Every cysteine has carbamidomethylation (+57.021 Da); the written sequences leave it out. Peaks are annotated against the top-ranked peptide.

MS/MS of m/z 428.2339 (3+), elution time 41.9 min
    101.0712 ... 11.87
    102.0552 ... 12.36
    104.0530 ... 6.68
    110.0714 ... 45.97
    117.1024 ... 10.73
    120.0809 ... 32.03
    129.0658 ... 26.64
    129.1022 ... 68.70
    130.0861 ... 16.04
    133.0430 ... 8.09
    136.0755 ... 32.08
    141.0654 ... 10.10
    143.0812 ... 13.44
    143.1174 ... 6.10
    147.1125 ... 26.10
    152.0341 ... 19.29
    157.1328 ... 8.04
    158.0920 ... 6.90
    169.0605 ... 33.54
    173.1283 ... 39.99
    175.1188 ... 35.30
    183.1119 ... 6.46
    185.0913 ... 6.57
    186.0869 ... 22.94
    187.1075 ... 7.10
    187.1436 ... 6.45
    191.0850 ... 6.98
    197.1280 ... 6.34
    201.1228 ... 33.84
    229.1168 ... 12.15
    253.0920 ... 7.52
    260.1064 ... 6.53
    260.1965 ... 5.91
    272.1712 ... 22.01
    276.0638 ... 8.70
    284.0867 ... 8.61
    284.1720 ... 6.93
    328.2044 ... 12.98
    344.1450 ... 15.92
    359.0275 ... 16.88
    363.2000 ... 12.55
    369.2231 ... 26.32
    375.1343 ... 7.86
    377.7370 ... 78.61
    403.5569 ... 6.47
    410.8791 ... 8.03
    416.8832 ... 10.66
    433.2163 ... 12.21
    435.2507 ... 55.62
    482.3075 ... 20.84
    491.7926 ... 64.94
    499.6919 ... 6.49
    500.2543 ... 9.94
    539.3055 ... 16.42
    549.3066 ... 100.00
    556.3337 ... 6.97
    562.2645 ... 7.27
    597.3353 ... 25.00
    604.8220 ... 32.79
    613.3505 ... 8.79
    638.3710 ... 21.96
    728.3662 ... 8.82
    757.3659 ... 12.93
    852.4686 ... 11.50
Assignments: 549.3066 -> y9++; 377.7370 -> y6++; 491.7926 -> y8++; 435.2507 -> y7++; 175.1188 -> y1; 201.1228 -> int DL-CO; 169.0605 -> b2-NH3; 604.8220 -> y10-NH3++; 369.2231 -> y6-NH3++; 186.0869 -> b2; 272.1712 -> y2; 638.3710 -> y5-NH3; 539.3055 -> y4-NH3; 344.1450 -> int DLD; 328.2044 -> y5++; 229.1168 -> int DL; 101.0712 -> imm(Q); 852.4686 -> y7-NH3; 284.0867 -> b3-NH3; 556.3337 -> y4; 158.0920 -> a2
Top hit: GQDLDVVQRPR (secure, 99%)
Monoisotopic mass: 1281.6789 Da
Matched intensity: 50%
Bonds covered: 8 of 10
Protein's organism: Mus musculus
Observed mass: 1281.680 Da
Residues whose order the peaks leave open: G1-Q2, Q8-R9

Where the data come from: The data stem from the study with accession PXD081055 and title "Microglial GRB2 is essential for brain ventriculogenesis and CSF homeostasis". The sample was taken from Mus musculus. Conditions of this sample: material: whole brain; genotype: wild type (Grb2 fl/fl control). Enzyme: trypsin. Recorded with HCD fragmentation (instrument: Q Exactive Plus).